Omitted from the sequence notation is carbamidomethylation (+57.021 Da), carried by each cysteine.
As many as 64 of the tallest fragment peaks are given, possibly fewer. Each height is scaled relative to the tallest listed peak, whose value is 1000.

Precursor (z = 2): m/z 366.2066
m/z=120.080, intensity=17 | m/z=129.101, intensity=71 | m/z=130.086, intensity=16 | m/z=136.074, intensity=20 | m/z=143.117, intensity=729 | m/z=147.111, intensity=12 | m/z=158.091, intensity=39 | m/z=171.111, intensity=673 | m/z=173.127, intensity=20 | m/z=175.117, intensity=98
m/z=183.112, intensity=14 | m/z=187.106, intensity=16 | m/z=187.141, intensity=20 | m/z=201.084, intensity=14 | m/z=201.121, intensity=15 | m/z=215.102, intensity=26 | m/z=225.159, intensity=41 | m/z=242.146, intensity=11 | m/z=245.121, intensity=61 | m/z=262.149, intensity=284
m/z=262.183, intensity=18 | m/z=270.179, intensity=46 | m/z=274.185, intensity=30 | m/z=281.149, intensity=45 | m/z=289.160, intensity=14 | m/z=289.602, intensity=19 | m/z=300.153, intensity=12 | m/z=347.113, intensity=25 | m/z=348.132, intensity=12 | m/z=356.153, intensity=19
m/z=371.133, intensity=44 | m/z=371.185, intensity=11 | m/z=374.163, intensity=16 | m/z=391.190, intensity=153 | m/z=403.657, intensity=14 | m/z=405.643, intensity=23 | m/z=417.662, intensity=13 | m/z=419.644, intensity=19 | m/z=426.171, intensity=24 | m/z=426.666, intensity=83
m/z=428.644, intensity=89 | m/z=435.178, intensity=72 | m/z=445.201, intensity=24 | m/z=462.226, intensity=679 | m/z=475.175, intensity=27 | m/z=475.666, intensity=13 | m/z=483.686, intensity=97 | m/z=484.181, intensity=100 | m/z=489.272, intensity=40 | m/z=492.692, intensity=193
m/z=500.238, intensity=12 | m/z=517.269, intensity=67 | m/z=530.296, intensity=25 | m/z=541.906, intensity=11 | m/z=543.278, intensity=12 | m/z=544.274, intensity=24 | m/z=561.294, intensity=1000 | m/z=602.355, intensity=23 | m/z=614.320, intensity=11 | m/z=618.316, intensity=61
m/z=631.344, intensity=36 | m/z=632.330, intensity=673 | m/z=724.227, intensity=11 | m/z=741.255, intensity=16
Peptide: VAVAESR - high, 99%
Mods: none | Theoretical neutral mass: 730.3974 Da | Matched intensity: 74% | Backbone bonds with an ion: 6 of 6 | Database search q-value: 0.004 | Observed mass: 730.399 Da | Order not shown by the fragments: none
What each peak is: 175.117 (y1), 262.149 (y2), 391.190 (y3), 462.226 (y4), 561.294 (y5), 281.149 (y5^2), 632.330 (y6), 171.111 (b2), 270.179 (b3), 158.091 (y1-NH3), 245.121 (y2-NH3), 374.163 (y3-NH3), 445.201 (y4-NH3), 543.278 (y5-H2O), 614.320 (y6-H2O), 143.117 (a2), 201.084 (internal AE), 242.146 (internal AVA), 300.153 (internal VAE)

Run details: Digestion of the proteins employed trypsin. MS/MS on Orbitrap Exploris 480, fragmentation by HCD.